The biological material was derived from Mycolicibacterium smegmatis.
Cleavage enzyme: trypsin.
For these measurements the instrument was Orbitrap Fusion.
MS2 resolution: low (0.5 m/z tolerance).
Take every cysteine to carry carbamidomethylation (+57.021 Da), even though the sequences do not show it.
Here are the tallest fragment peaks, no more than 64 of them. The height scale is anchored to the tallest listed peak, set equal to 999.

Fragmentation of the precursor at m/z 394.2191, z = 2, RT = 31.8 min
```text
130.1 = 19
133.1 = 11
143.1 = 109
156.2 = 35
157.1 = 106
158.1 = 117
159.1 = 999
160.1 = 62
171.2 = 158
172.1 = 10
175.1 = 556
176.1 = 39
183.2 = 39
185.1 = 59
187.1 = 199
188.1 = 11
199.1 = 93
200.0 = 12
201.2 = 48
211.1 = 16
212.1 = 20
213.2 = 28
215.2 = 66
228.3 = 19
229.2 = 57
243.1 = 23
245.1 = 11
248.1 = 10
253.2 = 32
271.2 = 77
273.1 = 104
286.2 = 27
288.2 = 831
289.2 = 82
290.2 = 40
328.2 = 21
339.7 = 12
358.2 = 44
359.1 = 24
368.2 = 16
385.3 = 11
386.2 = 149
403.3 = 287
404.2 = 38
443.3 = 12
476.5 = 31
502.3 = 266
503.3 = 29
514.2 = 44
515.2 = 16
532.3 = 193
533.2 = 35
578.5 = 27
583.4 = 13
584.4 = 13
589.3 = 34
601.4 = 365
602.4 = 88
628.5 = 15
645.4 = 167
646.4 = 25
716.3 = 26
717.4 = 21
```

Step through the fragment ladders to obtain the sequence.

The 2+ precursor ion, m/z 394.2191, has neutral mass 786.424 Da.

The y-ion series, read from the C-terminus, with a start of 19.018 (water plus a proton):
y1 175.1: +156.1 = R
y2 288.2: +113.1 = L/I
y3 403.3: +115.1 = D
y4 532.3: +129.0 = E
y5 645.4: +113.1 = L/I
y6 716.3: +70.9 = A
Intact peptide (MH+) less the final y ion: 71.1 = A

Matched peptide: AALEDLR. Calculated mass: 786.424 Da. These steps cannot tell L from I.

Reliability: 0.99
Fragment annotation: 143.1 -> b2+ | 157.1 -> y1-H2O+ | 158.1 -> y1-NH3+ | 175.1 -> y1+ | 271.2 -> y2-NH3+ | 288.2 -> y2+ | 386.2 -> y3-NH3+ | 403.3 -> y3+ | 404.2 -> y3+ iso1 | 514.2 -> y4-H2O+ | 532.3 -> y4+ | 533.2 -> y4+ iso1 | 645.4 -> y5+ | 646.4 -> y5+ iso1 | 716.3 -> y6+